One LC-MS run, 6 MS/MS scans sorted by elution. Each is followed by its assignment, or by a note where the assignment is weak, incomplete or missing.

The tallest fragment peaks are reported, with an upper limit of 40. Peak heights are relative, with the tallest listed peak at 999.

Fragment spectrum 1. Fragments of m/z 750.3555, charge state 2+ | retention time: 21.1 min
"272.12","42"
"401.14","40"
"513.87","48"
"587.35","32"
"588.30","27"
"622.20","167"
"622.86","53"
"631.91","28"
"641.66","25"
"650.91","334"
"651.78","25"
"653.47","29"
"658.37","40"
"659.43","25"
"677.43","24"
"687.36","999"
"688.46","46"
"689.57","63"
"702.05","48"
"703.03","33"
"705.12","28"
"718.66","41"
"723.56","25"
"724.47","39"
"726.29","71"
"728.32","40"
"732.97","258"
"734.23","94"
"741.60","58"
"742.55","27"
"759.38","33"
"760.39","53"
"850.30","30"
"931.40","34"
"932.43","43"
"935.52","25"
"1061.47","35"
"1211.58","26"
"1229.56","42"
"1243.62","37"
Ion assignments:
- y(2), 272.12
- y(3), 401.14
- y(4), 587.35
- y(5), 658.37
- y(6), 759.38
- y(8), 931.40
Best candidate: EAPAAETATAE[+57.0215]EPR
Posterior probability: 0.35

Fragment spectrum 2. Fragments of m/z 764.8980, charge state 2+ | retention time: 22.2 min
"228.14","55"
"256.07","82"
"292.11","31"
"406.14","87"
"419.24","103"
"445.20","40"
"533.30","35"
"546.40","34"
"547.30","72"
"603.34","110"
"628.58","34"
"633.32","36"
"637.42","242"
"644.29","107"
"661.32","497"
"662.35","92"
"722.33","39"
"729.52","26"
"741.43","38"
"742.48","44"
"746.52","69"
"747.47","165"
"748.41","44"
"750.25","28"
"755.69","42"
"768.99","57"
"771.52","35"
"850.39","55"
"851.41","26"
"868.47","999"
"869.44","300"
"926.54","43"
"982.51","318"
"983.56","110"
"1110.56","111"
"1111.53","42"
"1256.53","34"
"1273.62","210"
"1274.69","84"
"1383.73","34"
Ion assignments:
- a(2), 228.14
- b(2), 256.07
- b(3), 419.24
- y(4), 445.20
- y(5), 546.40
- b(4), 547.30
- y(6), 603.34
- a(5), 633.32
- y(12)++, 637.42
- b(5)-NH3, 644.29
- b(5), 661.32
- b(5) isotope, 662.35
- b(6)-NH3, 741.43
- y(8), 771.52
- y(9)-H2O, 850.39
- y(9), 868.47
- y(9) isotope, 869.44
- b(8), 926.54
- y(10), 982.51
- y(11), 1110.56
- y(11) isotope, 1111.53
- y(12)-NH3, 1256.53
- y(12), 1273.62
- y(12) isotope, 1274.69
Best candidate: [+57.0215]-VVYQNPPAGTGVNR
Posterior probability: 0.65

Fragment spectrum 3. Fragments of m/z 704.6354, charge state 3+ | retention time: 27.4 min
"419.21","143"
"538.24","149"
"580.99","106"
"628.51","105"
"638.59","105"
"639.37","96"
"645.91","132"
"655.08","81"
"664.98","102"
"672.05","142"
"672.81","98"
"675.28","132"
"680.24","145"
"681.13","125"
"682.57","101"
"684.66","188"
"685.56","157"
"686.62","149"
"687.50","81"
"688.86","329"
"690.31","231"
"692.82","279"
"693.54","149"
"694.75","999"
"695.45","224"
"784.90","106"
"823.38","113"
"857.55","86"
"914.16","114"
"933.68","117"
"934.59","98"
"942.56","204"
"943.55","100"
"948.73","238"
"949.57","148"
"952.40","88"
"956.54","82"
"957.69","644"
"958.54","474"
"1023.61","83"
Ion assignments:
- y(4), 538.24
- y(10)++ or b(10)++, 580.99
- y(11)++ or y(16)+++, 638.59
- y(7), 823.38
- y(14)++, 857.55
- y(15)++, 914.16
- y(8) or b(8), 952.40
- y(16)++, 957.69
- y(9), 1023.61
Best candidate: VVSLQQEDHAELGDYEAR + an iron(III) ion in place of three protons (+52.911 Da) (site open)
Posterior probability: 0.90

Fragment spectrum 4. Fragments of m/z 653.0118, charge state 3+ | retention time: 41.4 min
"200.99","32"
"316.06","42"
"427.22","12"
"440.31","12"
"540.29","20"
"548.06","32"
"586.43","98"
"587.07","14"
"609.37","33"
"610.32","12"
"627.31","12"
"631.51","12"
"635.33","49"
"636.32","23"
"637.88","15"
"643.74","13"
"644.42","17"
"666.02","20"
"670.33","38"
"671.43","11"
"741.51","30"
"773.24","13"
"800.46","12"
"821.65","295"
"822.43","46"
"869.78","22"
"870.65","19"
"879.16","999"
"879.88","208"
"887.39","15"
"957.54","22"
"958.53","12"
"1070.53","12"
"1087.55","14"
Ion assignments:
- b(2), 200.99
- b(3), 316.06
- b(12)-H2O++, 635.33
- y(6), 670.33
- y(6) isotope, 671.43
- y(7), 741.51
- y(15)++, 821.65
- y(16)++, 879.16
- y(9), 957.54
- y(9) isotope, 958.53
- y(10), 1070.53
- b(10), 1087.55
Best candidate: TVDPDVLFLSEAFT[-18.0106]PPAR
Posterior probability: 0.80
Next best: TVDPDVLFLSE[-18.0106]AFTPPAR, 0.05
The site of the modification is ambiguous.

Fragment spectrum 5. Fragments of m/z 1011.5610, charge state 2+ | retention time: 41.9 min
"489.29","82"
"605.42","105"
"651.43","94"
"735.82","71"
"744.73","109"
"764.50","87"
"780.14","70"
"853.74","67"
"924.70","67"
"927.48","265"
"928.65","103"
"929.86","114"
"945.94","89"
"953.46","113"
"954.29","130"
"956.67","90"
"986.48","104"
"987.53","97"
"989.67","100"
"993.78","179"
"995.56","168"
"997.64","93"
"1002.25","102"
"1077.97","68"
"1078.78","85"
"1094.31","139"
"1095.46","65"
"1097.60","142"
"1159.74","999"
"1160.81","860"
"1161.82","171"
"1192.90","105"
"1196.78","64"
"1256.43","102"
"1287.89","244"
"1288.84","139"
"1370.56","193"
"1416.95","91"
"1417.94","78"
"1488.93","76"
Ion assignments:
- b(6), 605.42
- y(5), 651.43
- y(13)++, 744.73
- y(6), 764.50
- y(14)++, 780.14
- y(15)++, 853.74
- y(17)++, 953.46
- precursor-H2O++, 1002.25
- y(10), 1159.74
- y(10) isotope, 1160.81
- y(11), 1287.89
- y(11) isotope, 1288.84
- b(13), 1370.56
- y(12), 1416.95
- y(12) isotope, 1417.94
Best candidate: DSLFAAEKPGQLISYLLR with an M+1 precursor
Posterior probability: 0.99
Residues the ladder does not order: S2-L3, P9-L12, S14-R18

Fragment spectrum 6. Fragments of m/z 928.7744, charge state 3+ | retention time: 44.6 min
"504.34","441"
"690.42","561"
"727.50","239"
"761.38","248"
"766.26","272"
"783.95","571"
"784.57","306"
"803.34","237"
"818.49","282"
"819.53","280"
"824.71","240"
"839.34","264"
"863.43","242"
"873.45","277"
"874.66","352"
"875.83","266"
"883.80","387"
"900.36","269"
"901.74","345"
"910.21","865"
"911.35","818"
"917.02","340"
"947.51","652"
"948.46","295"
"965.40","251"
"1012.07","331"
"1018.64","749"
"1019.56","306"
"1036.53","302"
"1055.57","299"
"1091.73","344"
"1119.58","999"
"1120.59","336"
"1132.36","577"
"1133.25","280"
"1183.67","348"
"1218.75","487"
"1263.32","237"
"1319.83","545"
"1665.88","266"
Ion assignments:
- y(4), 504.34
- y(6), 690.42
- b(14)++, 727.50
- y(14)++, 766.26
- b(15)++, 783.95
- y(7), 818.49
- b(16)-H2O++, 824.71
- b(17)++, 883.80
- y(8), 947.51
- b(9), 965.40
- y(9), 1018.64
- y(9) isotope, 1019.56
- b(10), 1036.53
- b(21)++, 1091.73
- y(10), 1119.58
- y(10) isotope, 1120.59
- b(22)-H2O++, 1132.36
- b(11), 1183.67
- y(11), 1218.75
- b(24)++, 1263.32
- b(25)++, 1319.83
- b(16), 1665.88
Best candidate: ATEYN[+0.9840]NAAEAFAAQLVTAEQSVEDLK
Posterior probability: 0.40
Next best: ATEYNN[+0.9840]AAEAFAAQLVTAEQSVEDLK, 0.40
The site of the modification is ambiguous.

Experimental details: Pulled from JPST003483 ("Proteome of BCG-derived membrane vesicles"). Source organism: Mycobacterium tuberculosis variant bovis BCG. Vesicle proteins (10 µg) separated by 12% SDS-PAGE, Coomassie stained, 4 gel pieces per lane excised, reduced, alkylated, trypsin in-gel digested; nanoLC-MS/MS on Orbitrap Velos Pro with Advance UHPLC. Digest: trypsin. Mass spectrometer: LTQ Orbitrap Velos Pro. Expect fragment mass errors of up to 0.5 m/z.